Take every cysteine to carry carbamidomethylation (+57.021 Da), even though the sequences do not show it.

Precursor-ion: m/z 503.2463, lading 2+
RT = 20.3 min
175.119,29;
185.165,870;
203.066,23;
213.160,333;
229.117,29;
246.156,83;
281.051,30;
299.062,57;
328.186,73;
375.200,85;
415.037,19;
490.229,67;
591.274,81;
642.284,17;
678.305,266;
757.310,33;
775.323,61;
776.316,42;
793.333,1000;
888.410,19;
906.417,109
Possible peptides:
  VLDSTDEAR (99%)
Mods: none
Elemental formula: C40H68N12O18
Precursor error: +0.6 ppm
Neutral mass: 1004.478 Da
Assigned peaks: y1+ (175.119), a2+ (185.165), DS internal (203.066), b2+ (213.160), LD internal (229.117), y2+ (246.156), b3+ (328.186), y3+ (375.200), y4+ (490.229), y5+ (591.274), y6+ (678.305), y7-H2O+ (775.323), y7+ (793.333), y8-H2O+ (888.410), y8+ (906.417)

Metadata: Organism of origin: Homo sapiens. Fragmentation mode: HCD.